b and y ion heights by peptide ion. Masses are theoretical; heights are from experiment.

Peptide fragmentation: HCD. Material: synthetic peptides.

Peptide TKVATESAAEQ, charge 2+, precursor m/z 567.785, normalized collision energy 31
147.0764: 100 "y1"
230.1499: 11 "b2"
276.1190: 14 "y2"
329.2183: 7 "b3"
347.1561: 7 "y3"
394.7111: 2 "b8++"
400.2554: 11 "b4"
418.1932: 3 "y4"
430.2296: 2 "b9++"
501.3031: 6 "b5"
505.2253: 3 "y5"
630.3457: 9 "b6"
717.3777: 7 "b7"
788.4149: 19 "b8"
859.4520: 29 "b9"
988.4946: 25 "b10"

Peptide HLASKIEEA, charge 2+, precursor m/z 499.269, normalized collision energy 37
219.0975: 7 "y2"
251.1503: 100 "b2"
269.1608: 5 "b5++"
322.1874: 16 "b3"
325.7029: 7 "b6++"
390.2242: 9 "b7++"
409.2194: 15 "b4"
454.7455: 5 "b8++"
537.3143: 19 "b5"
589.3192: 5 "y5"
650.3984: 4 "b6"
676.3512: 8 "y6"
747.3883: 14 "y7"
779.4410: 9 "b7"
860.4724: 8 "y8"

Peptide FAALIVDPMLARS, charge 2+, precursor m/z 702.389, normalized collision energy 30
219.1128: 31 "b2"
262.1510: 2 "y2"
290.1499: 65 "b3"
333.1881: 3 "y3"
403.2340: 35 "b4"
446.2722: 2 "y4"
516.3181: 10 "b5"
577.3126: 1 "y5"
615.3865: 2 "b6"
674.3654: 100 "y6"
789.3923: 29 "y7"
888.4608: 61 "y8"
1001.5448: 40 "y9"
1114.6289: 10 "y10"
1185.6660: 8 "y11"
1256.7031: 1 "y12"

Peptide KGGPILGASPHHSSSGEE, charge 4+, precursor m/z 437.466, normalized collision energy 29
148.0604: 60 "y1"
186.1237: 1 "b2"
243.1452: 8 "b3"
277.1030: 1 "y2"
283.6867: 1 "b6++"
312.1974: 4 "b7++"
334.1245: 2 "y3"
340.1979: 27 "b4"
413.8913: 2 "b13+++"
421.1565: 2 "y4"
442.9019: 1 "b14+++"
453.2820: 100 "b5"
471.9126: 1 "b15+++"
483.6992: 7 "y9++"
490.9198: 2 "b16+++"
527.2152: 4 "y10++"
533.9340: 5 "b17+++"
562.7338: 3 "y11++"
566.3661: 6 "b6"
576.8173: 4 "b12++"
591.2445: 23 "y12++"
620.3333: 4 "b13++"
623.3875: 7 "b7"
647.7866: 10 "y13++"
663.8493: 3 "b14++"
694.4246: 6 "b8"
707.3653: 2 "b15++"
732.2795: 2 "y7"
735.8760: 19 "b16++"
781.4567: 2 "b9"
869.3384: 2 "y8"
966.3912: 4 "y9"
1015.5684: 3 "b11"
1053.4232: 1 "y10"

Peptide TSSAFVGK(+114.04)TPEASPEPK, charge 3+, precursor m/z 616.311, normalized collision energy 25
189.0870: 27 "b2"
244.1656: 17 "y2"
276.1190: 4 "b3"
347.1561: 7 "b4"
427.7163: 62 "y8++"
470.2609: 9 "y4"
478.2402: 11 "y9++"
494.2245: 9 "b5"
497.2536: 3 "b9++"
557.2930: 15 "y5"
593.2930: 9 "b6"
599.3091: 8 "y10++"
610.3013: 12 "b11++"
627.8199: 38 "y11++"
628.3301: 33 "y6"
650.3144: 1 "b7"
677.3541: 36 "y12++"
750.8883: 37 "y13++"
757.3727: 9 "y7"
786.4069: 14 "y14++"
829.9229: 48 "y15++"
854.4254: 100 "y8"
873.4388: 10 "y16++"
892.4523: 6 "b8"
955.4731: 27 "y9"
993.5000: 11 "b9"
1197.6110: 2 "y10"
1254.6324: 12 "y11"